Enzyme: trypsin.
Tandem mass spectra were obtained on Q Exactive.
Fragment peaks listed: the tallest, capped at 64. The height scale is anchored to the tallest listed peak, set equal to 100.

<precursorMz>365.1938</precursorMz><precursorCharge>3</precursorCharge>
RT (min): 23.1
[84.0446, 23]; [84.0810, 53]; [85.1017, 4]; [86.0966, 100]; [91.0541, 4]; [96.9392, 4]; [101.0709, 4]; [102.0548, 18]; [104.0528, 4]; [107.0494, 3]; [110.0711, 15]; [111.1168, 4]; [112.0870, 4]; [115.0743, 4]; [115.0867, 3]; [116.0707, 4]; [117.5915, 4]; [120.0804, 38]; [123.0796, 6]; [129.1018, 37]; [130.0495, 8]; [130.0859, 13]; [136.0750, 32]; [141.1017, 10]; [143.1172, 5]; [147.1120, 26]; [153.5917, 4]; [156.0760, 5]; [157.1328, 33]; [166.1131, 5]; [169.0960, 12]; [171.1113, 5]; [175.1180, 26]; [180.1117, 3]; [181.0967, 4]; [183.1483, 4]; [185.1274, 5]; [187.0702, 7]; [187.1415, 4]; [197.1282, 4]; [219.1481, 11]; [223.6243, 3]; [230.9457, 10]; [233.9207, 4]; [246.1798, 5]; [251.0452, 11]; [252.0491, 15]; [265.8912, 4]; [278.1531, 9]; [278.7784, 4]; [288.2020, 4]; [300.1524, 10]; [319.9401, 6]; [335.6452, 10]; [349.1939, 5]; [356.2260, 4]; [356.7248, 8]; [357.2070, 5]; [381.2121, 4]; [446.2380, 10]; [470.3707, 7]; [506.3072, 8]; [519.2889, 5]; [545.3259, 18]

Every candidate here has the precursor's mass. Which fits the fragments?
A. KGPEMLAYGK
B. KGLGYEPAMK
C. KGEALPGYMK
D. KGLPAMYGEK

The answer is B. b and y ions with a match: 1 for A, 7 for B, 2 for C and 1 for D.

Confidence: very strong, 99%
Matched peaks: y1 (147.1120), y2 (278.1531), y3 (349.1939), y4 (446.2380), y4++ (223.6243), b4 (356.2260), b5 (519.2889), y1-H2O (129.1018), y1-NH3 (130.0859), b2-NH3 (169.0960), b3-H2O++ (141.1017), Imm-E-H2O (84.0446), Imm-K-NH3 (84.0810), Imm-L/I (86.0966), Imm-E (102.0548), Imm-M (104.0528), Imm-Y (136.0750)